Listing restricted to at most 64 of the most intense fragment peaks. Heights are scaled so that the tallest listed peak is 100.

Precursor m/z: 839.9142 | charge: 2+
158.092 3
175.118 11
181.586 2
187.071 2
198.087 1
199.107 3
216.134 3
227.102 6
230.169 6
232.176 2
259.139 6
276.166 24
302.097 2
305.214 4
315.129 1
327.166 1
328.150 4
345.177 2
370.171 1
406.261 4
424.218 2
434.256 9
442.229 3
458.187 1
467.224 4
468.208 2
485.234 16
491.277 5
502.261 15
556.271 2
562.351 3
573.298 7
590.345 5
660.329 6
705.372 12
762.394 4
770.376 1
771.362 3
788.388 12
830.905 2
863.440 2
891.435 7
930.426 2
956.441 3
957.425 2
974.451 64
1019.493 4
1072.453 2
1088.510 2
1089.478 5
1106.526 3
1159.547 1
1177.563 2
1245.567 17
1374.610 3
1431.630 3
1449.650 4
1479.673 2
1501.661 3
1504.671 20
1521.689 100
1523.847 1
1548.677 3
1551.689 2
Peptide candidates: {"(+304.21)-EGVDGEQSAPETR": "firm"}
Calculated monoisotopic mass: 1677.8130 Da; Precursor mass error: +0.5 ppm; Bonds covered: 11 of 12; From protein: SAM and SH3 domain-containing protein 1 (Sash1, P59808); Residues: 954-966; Taxon: Mus musculus
Assigned peaks: 175.118 is y1 +R; 276.166 is y2 +T; 502.261 is y4 +PE; 573.298 is y5 +A; 660.329 is y6 +S; 788.388 is y7 +Q; 974.451 is y9 +GE; 1089.478 is y10 +D; 1245.567 is y12 +GV; 434.256 is b1 +(+304.21)-E; 491.277 is b2 +G; 590.345 is b3 +V; 705.372 is b4 +D; 762.394 is b5 +G; 891.435 is b6 +E; 1019.493 is b7 +Q; 1106.526 is b8 +S; 1177.563 is b9 +A; 158.092 is y1-NH3; 259.139 is y2-NH3; 485.234 is y4-NH3; 556.271 is y5-NH3; 770.376 is y7-H2O; 771.362 is y7-NH3; 956.441 is y9-H2O; 957.425 is y9-NH3; 1072.453 is y10-NH3; 1088.510 is b8-H2O; 1159.547 is b9-H2O; 406.261 is a1; 562.351 is a3; 863.440 is a6; 830.905 is prec-H2O^2+; 187.071 is internal GE; 199.107 is internal PE-CO; 227.102 is internal PE; 302.097 is internal DGE; 315.129 is internal GEQ; 328.150 is internal PET; 305.214 is cleaved tag

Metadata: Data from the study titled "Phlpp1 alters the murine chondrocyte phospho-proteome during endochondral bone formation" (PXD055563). Species of origin: Mus musculus. Sample conditions: material: chondrocytes; extract: total protein (unenriched); fraction: 12. The protein sample was treated with trypsin for digestion. The peptides were measured on Orbitrap Fusion Lumos.